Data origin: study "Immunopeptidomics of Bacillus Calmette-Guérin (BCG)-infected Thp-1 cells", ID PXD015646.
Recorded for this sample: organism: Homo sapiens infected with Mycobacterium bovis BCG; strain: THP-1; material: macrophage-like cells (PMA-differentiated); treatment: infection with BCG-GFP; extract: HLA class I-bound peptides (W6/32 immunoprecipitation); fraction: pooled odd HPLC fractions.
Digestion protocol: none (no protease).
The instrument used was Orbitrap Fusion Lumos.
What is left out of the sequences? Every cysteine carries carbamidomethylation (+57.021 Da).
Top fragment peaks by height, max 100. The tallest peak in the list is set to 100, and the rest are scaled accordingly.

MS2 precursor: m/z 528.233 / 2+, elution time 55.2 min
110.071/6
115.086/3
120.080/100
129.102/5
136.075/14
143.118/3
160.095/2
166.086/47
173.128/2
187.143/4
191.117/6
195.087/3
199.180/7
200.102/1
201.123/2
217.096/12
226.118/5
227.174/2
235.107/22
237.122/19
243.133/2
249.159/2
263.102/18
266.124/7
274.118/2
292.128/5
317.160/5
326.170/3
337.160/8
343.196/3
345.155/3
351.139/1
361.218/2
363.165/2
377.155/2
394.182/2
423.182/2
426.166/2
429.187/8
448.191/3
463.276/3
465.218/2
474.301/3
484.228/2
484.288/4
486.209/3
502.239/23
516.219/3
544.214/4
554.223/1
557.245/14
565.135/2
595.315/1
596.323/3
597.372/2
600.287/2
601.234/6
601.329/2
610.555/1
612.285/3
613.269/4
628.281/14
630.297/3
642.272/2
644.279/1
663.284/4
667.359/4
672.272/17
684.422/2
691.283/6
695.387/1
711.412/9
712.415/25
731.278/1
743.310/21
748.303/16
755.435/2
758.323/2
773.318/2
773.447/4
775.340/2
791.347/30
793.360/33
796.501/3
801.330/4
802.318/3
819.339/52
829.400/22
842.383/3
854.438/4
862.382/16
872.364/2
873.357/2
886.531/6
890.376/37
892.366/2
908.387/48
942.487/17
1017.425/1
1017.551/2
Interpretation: FDYQHGAAF (high, 99%)
Backbone bonds with an ion: 8 of 8
Source protein: Arginine/serine-rich protein PNISR (PNISR, Q8TF01)
Stretches of unproven order: none
Peak annotations:
166.09 y1
237.12 y2
502.24 y5
630.30 y6
793.36 y7
908.39 y8
263.10 b2
426.17 b3
554.22 b4
691.28 b5
748.30 b6
819.34 b7
890.38 b8
613.27 y6-NH3
731.28 b6-NH3
801.33 b7-H2O
802.32 b7-NH3
872.36 b8-H2O
873.36 b8-NH3
235.11 a2
663.28 a5
791.35 a7
862.38 a8
195.09 int(HG)
200.10 int(GAA)
266.12 int(QH)
292.13 int(YQ)
337.16 int(HGAA)
394.18 int(QHGA)
429.19 int(YQH)
486.21 int(YQHG)
544.21 int(DYQH)
110.07 immonium H
120.08 immonium F
136.08 immonium Y